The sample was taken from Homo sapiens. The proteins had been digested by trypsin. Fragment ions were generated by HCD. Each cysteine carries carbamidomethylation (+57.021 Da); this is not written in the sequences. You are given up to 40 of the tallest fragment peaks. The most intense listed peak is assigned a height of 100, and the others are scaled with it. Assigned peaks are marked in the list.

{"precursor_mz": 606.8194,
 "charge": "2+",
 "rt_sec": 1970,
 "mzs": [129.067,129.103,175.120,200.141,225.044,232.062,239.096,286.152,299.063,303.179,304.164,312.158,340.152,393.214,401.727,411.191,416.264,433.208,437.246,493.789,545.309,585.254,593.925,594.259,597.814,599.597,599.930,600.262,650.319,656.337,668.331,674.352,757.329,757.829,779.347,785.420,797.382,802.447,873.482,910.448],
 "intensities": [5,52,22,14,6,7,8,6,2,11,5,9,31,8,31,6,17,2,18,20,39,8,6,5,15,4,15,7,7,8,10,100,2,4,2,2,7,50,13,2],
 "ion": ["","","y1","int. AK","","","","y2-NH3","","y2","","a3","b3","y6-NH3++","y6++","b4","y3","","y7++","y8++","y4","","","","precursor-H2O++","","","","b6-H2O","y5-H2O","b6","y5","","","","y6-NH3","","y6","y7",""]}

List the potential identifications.
[-17.0265]-QDLAKEEIQR
Certainty: 99%
Next best: none in contention

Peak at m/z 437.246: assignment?
The peak at m/z 437.246 comes from y7++, that is, the last 7 residues (AKEEIQR), charge 2+.